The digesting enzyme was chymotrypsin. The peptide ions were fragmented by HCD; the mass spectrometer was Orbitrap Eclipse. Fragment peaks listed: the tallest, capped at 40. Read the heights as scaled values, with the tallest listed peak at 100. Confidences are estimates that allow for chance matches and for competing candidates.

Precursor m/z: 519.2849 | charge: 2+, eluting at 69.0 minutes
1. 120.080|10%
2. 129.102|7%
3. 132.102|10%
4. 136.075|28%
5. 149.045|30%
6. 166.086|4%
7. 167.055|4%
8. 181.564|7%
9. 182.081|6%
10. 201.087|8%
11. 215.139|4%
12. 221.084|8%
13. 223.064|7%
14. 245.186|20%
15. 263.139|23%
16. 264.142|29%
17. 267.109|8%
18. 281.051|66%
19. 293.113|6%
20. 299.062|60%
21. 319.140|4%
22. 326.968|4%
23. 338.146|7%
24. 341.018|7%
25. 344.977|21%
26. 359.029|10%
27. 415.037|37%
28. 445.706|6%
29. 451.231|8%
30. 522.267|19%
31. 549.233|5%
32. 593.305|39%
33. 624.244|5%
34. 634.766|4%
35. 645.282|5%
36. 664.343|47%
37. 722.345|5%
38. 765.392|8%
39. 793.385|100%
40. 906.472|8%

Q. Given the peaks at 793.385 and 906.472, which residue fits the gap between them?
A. Observed difference: 113.087. Matching residue: leucine or isoleucine (L/I). Residue mass: 113.084.

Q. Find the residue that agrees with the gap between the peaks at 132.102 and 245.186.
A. A residue mass of 113.084, that of leucine or isoleucine (L/I), matches the observed gap of 113.084.

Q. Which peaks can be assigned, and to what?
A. y1 +L (132.102) | y2 +L (245.186) | b2 +HE (267.109) | b3 +A (338.146) | b4 +L (451.231) | b5 +A (522.267) | b6 +A (593.305) | b7 +A (664.343) | b8 +E (793.385) | b9 +L (906.472) | a8 (765.392)

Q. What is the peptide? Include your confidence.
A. {"HEALAAAELL": "99%"}

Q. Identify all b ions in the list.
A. b2, b3, b4, b5, b6, b7, b8 and b9.